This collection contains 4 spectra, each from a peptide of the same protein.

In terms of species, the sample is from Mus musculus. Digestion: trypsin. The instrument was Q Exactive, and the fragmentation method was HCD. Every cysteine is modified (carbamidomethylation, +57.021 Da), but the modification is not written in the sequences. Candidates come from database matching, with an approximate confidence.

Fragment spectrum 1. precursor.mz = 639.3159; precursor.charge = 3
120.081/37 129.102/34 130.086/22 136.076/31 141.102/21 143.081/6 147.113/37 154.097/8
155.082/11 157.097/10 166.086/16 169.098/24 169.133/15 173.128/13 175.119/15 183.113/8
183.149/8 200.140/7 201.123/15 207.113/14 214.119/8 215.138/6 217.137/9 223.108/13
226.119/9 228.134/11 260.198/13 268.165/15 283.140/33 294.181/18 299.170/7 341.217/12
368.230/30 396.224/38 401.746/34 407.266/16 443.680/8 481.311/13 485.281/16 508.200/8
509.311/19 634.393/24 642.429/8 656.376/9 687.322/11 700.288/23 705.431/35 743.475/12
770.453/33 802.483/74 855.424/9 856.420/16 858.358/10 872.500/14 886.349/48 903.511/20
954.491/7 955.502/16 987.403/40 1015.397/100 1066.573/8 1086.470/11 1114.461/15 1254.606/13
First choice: SPDREDGEEVPAGGILFK, probability 99%
Fragment assignments: 120.081 = imm(F); 129.102 = y1-H2O; 130.086 = y1-NH3; 141.102 = int. PA-CO; 147.113 = y1; 157.097 = a2; 169.098 = int. PA; 226.119 = int. PAG; 228.134 = int. GGI; 268.165 = int. VPA; 283.140 = int. PAGG; 294.181 = y2; 299.170 = int. AGGI; 341.217 = int. GGIL; 396.224 = int. PAGGI; 401.746 = y8²⁺; 407.266 = y3; 443.680 = b8²⁺; 508.200 = b9²⁺; 509.311 = int. PAGGIL; 634.393 = y6; 700.288 = b6; 705.431 = y7; 802.483 = y8; 858.358 = a8; 886.349 = b8; 987.403 = a9; 1015.397 = b9; 1086.470 = a10; 1114.461 = b10

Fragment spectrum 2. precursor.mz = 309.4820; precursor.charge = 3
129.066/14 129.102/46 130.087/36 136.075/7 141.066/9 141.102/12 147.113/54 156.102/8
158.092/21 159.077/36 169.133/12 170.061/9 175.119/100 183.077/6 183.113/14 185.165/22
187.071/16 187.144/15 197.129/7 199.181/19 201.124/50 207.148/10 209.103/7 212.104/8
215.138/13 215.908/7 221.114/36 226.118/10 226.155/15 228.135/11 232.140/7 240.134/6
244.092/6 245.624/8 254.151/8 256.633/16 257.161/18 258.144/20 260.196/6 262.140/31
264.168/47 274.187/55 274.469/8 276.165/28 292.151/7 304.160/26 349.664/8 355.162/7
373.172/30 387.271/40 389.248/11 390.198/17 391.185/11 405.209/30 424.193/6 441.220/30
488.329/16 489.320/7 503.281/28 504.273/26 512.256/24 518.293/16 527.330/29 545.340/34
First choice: DLDAAHER, probability 99%
Fragment assignments: 158.092 = y1-NH3; 175.119 = y1; 201.124 = a2; 221.114 = y3²⁺; 256.633 = y4²⁺; 292.151 = y5²⁺; 304.160 = y2; 349.664 = y6²⁺; 424.193 = y3-NH3; 441.220 = y3; 512.256 = y4

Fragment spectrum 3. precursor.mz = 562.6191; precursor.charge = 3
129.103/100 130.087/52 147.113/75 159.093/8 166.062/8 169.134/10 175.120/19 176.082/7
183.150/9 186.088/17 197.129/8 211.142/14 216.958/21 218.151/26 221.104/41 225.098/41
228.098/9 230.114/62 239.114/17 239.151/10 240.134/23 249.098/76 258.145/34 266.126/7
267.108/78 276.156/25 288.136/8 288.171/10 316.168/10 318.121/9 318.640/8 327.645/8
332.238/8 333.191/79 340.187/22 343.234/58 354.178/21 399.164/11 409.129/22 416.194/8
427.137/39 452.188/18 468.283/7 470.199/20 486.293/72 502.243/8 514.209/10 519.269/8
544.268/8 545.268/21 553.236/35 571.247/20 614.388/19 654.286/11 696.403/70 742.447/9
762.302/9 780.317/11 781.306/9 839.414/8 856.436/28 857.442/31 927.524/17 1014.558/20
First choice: HSSSATTSGQQKPLEK, probability 99%
Fragment assignments: 129.103 = y1-H2O; 130.087 = y1-NH3; 147.113 = y1; 225.098 = b2; 258.145 = y2-H2O; 276.156 = y2; 327.645 = b7-H2O²⁺; 340.187 = int. PLE; 399.164 = b4; 452.188 = b5-H2O; 468.283 = y4-H2O; 470.199 = b5; 486.293 = y4; 553.236 = b6-H2O; 571.247 = b6; 614.388 = y5; 654.286 = b7-H2O; 742.447 = y6; 927.524 = y8; 1014.558 = y9
Probably co-isolated: EHCPAGQPVK [z=2] - 267.108 = b2; 343.234 = y3; 427.137 = b3; 696.403 = y7; 856.436 = y8

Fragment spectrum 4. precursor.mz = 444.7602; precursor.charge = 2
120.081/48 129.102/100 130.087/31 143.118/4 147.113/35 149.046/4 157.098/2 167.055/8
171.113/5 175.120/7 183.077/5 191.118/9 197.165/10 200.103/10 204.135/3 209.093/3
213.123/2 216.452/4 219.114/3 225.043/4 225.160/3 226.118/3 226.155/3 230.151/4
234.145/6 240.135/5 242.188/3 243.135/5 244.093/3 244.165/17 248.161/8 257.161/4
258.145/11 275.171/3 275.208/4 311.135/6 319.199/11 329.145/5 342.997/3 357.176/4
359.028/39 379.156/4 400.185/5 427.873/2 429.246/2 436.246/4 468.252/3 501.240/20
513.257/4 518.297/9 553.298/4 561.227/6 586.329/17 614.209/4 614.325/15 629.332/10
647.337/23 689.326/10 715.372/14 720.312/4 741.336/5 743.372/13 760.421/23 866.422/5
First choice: KLEAQATK, probability 99%
Fragment assignments: 129.102 = y1-H2O; 130.087 = y1-NH3; 147.113 = y1; 213.123 = b4-NH3²⁺; 225.160 = b2-NH3; 230.151 = y2-H2O; 242.188 = b2; 248.161 = y2; 311.135 = int. EAQ-H2O; 319.199 = y3; 329.145 = int. EAQ; 400.185 = int. EAQA; 429.246 = y4-H2O; 436.246 = prec-NH3²⁺; 518.297 = y5; 553.298 = b5-NH3; 629.332 = y6-H2O; 647.337 = y6; 760.421 = y7

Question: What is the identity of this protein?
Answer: Synemin (Synm, Q70IV5).